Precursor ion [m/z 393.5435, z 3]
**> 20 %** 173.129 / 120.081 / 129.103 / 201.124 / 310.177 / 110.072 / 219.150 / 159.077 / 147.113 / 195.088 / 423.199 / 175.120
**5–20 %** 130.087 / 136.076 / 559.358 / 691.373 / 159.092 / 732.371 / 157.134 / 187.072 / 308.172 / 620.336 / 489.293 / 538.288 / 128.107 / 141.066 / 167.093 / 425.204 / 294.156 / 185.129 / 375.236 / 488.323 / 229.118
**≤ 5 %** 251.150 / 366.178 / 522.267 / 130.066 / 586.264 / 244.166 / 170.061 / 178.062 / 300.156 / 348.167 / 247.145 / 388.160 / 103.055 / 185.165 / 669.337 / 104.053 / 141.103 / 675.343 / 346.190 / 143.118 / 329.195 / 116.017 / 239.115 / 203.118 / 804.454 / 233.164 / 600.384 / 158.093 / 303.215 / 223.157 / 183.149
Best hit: SLFVGHLDYK [99%]
Formula: C56H83N13O15
Calculated mass: 1177.6132 Da
Precursor mass error: -3.8 ppm
Backbone bonds with an ion: 7 of 9
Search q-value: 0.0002
Protein: Nucleolar GTP-binding protein 1 (NCU05289, Q7S908)
Protein positions: 201-210
Species: Neurospora crassa
Precursor neutral mass: 1177.609 Da
Matched peaks: 110.072 = immonium H | 120.081 = immonium F | 129.103 = y(1)-H2O | 130.087 = y(1)-NH3 | 136.076 = immonium Y | 147.113 = y(1) | 167.093 = GH-CO internal | 173.129 = a(2) | 195.088 = GH internal | 201.124 = b(2) | 219.150 = FV-CO internal | 223.157 = HL-CO internal | 229.118 = LD internal | 247.145 = FV internal | 251.150 = HL internal | 294.156 = VGH internal | 308.172 = GHL internal | 310.177 = y(2) | 366.178 = HLD internal | 423.199 = GHLD internal | 425.204 = y(3) | 538.288 = y(4) | 675.343 = y(5) | 732.371 = y(6)

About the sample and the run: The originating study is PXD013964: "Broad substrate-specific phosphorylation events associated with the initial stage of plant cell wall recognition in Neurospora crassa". organism=Neurospora crassa. Sample conditions: strain: FGSC 2489; genotype: wild type; medium: Vogel's salts, pre-grown on 2% sucrose; treatment: D-xylose; dose: 2 mM; time: 2 minute. Protease for the digest: trypsin. Source instrument: Q Exactive.